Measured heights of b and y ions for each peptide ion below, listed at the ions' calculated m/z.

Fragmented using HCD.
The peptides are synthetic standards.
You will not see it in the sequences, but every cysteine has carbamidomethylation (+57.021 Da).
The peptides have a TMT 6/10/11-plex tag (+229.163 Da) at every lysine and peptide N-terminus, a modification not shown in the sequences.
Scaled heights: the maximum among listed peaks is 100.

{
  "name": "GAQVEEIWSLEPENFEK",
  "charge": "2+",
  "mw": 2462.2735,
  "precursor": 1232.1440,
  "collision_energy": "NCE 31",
  "peaks": [[376.276, 30, "y(1)"], [486.287, 20, "b(3)"], [585.356, 30, "b(4)"], [652.387, 20, "y(3)"], [714.398, 30, "b(5)"], [766.430, 20, "y(4)"], [843.441, 50, "b(6)"], [956.525, 60, "b(7)"], [992.525, 100, "y(6)"], [1121.568, 30, "y(7)"], [1142.604, 30, "b(8)"], [1229.636, 20, "b(9)"], [1234.652, 10, "y(8)"], [1321.684, 30, "y(9)"], [1342.720, 10, "b(10)"], [1471.763, 40, "b(11)"], [1507.763, 30, "y(10)"]]
}

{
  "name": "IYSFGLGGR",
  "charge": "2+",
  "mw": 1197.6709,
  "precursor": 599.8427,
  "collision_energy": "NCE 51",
  "peaks": [[175.119, 81, "y(1)"], [232.140, 14, "y(2)"], [289.162, 20, "y(3)"], [343.254, 100, "b(1)"], [402.246, 11, "y(4)"], [459.267, 16, "y(5)"], [506.318, 59, "b(2)"], [593.350, 81, "b(3)"], [606.336, 12, "y(6)"], [693.368, 9, "y(7)"], [740.418, 16, "b(4)"], [797.440, 19, "b(5)"], [856.431, 8, "y(8)"]]
}

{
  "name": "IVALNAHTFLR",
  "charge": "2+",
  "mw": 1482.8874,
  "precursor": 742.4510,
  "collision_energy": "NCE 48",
  "peaks": [[175.119, 64, "y(1)"], [288.203, 14, "y(2)"], [343.254, 100, "b(1)"], [435.271, 15, "y(3)"], [442.323, 66, "b(2)"], [474.795, 5, "b(7)²⁺"], [513.360, 70, "b(3)"], [536.319, 9, "y(4)"], [626.444, 52, "b(4)"], [673.378, 10, "y(5)"], [740.487, 66, "b(5)"], [811.524, 39, "b(6)"], [858.458, 5, "y(7)"], [971.542, 4, "y(8)"], [1042.579, 8, "y(9)"], [1141.648, 8, "y(10)"]]
}

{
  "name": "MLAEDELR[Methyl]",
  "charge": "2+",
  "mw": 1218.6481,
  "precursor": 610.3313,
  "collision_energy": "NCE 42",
  "peaks": [[189.135, 100, "y(1)"], [302.219, 81, "y(2)"], [361.211, 56, "b(1)"], [431.261, 47, "y(3)"], [474.295, 32, "b(2)"], [545.332, 23, "b(3)"], [546.288, 7, "y(4)"], [674.374, 14, "b(4)"], [746.368, 8, "y(6)"], [789.401, 48, "b(5)"], [859.452, 8, "y(7)"], [918.444, 16, "b(6)"], [1031.528, 2, "b(7)"]]
}

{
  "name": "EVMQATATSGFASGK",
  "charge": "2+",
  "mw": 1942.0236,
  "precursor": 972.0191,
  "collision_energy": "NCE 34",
  "peaks": [[359.213, 100, "b(1)"], [376.276, 32, "y(1)"], [433.297, 44, "y(2)"], [458.281, 89, "b(2)"], [520.329, 51, "y(3)"], [589.322, 68, "b(3)"], [591.366, 40, "y(4)"], [717.380, 74, "b(4)"], [738.435, 14, "y(5)"], [788.417, 50, "b(5)"], [795.456, 33, "y(6)"], [882.488, 37, "y(7)"], [889.465, 34, "b(6)"], [960.502, 23, "b(7)"], [983.536, 37, "y(8)"], [1054.573, 28, "y(9)"], [1061.550, 15, "b(8)"], [1148.582, 6, "b(9)"], [1155.621, 31, "y(10)"], [1205.603, 5, "b(10)"], [1226.658, 27, "y(11)"], [1352.672, 7, "b(11)"], [1354.716, 11, "y(12)"], [1423.709, 5, "b(12)"], [1485.757, 11, "y(13)"], [1510.741, 2, "b(13)"], [1567.762, 1, "b(14)"], [1584.825, 7, "y(14)"]]
}

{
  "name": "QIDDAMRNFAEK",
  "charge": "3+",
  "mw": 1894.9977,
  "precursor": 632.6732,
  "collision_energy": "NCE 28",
  "peaks": [[358.229, 8, "b(1)"], [376.276, 8, "y(1)"], [530.276, 15, "b(7)²⁺"], [576.355, 8, "y(3)"], [586.340, 23, "b(3)"], [598.326, 100, "y(8)²⁺"], [655.840, 46, "y(9)²⁺"], [701.367, 38, "b(4)"], [769.895, 15, "y(11)²⁺"]]
}

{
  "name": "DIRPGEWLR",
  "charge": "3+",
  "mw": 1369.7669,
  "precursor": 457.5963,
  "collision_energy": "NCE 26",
  "peaks": [[175.119, 9, "y(1)"], [307.695, 11, "b(3)²⁺"], [345.197, 50, "b(1)"], [379.203, 5, "y(6)²⁺"], [449.253, 6, "b(6)²⁺"], [457.254, 30, "y(7)²⁺"], [474.282, 4, "y(3)"], [513.796, 100, "y(8)²⁺"], [542.293, 8, "b(7)²⁺"], [598.835, 11, "b(8)²⁺"], [603.325, 1, "y(4)"], [660.346, 2, "y(5)"], [757.399, 13, "y(6)"]]
}

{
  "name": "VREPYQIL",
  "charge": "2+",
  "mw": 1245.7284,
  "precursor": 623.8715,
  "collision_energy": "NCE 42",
  "peaks": [[132.102, 16, "y(1)"], [245.186, 10, "y(2)"], [329.239, 17, "b(1)"], [356.221, 18, "b(4)²⁺"], [373.245, 1, "y(3)"], [437.753, 30, "b(5)²⁺"], [485.340, 15, "b(2)"], [501.782, 100, "b(6)²⁺"], [536.308, 4, "y(4)"], [558.324, 7, "b(7)²⁺"], [614.382, 11, "b(3)"], [633.361, 2, "y(5)"], [711.435, 3, "b(4)"], [874.498, 27, "b(5)"], [918.504, 4, "y(7)"], [1002.557, 20, "b(6)"]]
}

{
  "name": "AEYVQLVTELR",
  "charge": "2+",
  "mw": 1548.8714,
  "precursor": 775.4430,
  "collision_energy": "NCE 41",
  "peaks": [[175.119, 75, "y(1)"], [288.203, 80, "y(2)"], [301.207, 33, "b(1)"], [417.246, 6, "y(3)"], [430.250, 69, "b(2)"], [518.293, 10, "y(4)"], [593.313, 87, "b(3)"], [617.362, 9, "y(5)"], [692.382, 71, "b(4)"], [730.446, 11, "y(6)"], [820.440, 100, "b(5)"], [858.504, 13, "y(7)"], [933.524, 39, "b(6)"], [957.573, 12, "y(8)"], [1032.593, 11, "b(7)"], [1120.636, 22, "y(9)"], [1133.640, 3, "b(8)"], [1249.679, 12, "y(10)"], [1262.683, 2, "b(9)"]]
}

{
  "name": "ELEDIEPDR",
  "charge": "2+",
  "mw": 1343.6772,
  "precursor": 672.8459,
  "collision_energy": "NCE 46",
  "peaks": [[175.119, 100, "y(1)"], [290.146, 4, "y(2)"], [315.166, 2, "y(5)²⁺"], [359.213, 47, "b(1)"], [387.199, 52, "y(3)"], [472.297, 16, "b(2)"], [516.241, 4, "y(4)"], [601.339, 19, "b(3)"], [629.325, 25, "y(5)"], [716.366, 95, "b(4)"], [744.352, 4, "y(6)"], [829.450, 5, "b(5)"], [873.395, 2, "y(7)"], [958.493, 2, "b(6)"], [986.479, 3, "y(8)"], [1170.573, 1, "b(8)"]]
}

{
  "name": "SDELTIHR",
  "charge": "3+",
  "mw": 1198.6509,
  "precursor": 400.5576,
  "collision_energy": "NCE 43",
  "peaks": [[156.593, 4, "y(2)²⁺"], [175.119, 49, "y(1)"], [312.178, 21, "y(2)"], [317.202, 13, "b(1)"], [425.262, 11, "y(3)"], [432.229, 100, "b(2)"], [526.310, 11, "y(4)"], [561.272, 33, "b(3)"], [674.356, 3, "b(4)"]]
}

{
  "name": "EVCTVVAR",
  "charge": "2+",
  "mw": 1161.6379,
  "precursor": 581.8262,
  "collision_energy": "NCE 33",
  "peaks": [[175.119, 100, "y(1)"], [345.224, 20, "y(3)"], [359.213, 37, "b(1)"], [458.281, 13, "b(2)"], [618.312, 16, "b(3)"], [705.371, 15, "y(6)"], [719.360, 34, "b(4)"], [804.440, 32, "y(7)"], [818.428, 99, "b(5)"], [917.496, 41, "b(6)"], [988.534, 35, "b(7)"]]
}

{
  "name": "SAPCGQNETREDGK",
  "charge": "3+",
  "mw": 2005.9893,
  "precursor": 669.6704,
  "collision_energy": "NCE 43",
  "peaks": [[317.202, 73, "b(1)"], [376.276, 9, "y(1)"], [388.239, 100, "b(2)"], [433.297, 93, "y(2)"], [467.761, 50, "y(6)²⁺"], [548.324, 30, "y(3)"], [645.323, 23, "b(4)"], [677.367, 35, "y(4)"], [681.844, 12, "y(10)²⁺"], [702.344, 15, "b(5)"], [761.859, 8, "y(11)²⁺"], [787.857, 32, "b(12)²⁺"], [810.386, 47, "y(12)²⁺"], [830.403, 15, "b(6)"], [845.904, 15, "y(13)²⁺"], [944.446, 10, "b(7)"], [1073.488, 9, "b(8)"]]
}

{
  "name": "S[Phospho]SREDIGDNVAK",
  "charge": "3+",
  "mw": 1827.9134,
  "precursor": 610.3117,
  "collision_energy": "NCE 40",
  "peaks": [[320.654, 11, "b(3)²⁺"], [376.276, 52, "y(1)"], [385.176, 7, "b(4)²⁺"], [397.169, 6, "b(1)"], [442.689, 35, "b(5)²⁺"], [447.313, 100, "y(2)"], [499.231, 4, "b(6)²⁺"], [546.381, 20, "y(3)"], [585.255, 12, "b(8)²⁺"], [642.277, 8, "b(9)²⁺"], [660.424, 36, "y(4)"], [673.367, 2, "y(10)²⁺"], [716.883, 5, "y(11)²⁺"], [775.451, 4, "y(5)"], [832.473, 13, "y(6)"], [945.557, 10, "y(7)"], [1060.584, 2, "y(8)"], [1189.626, 2, "y(9)"]]
}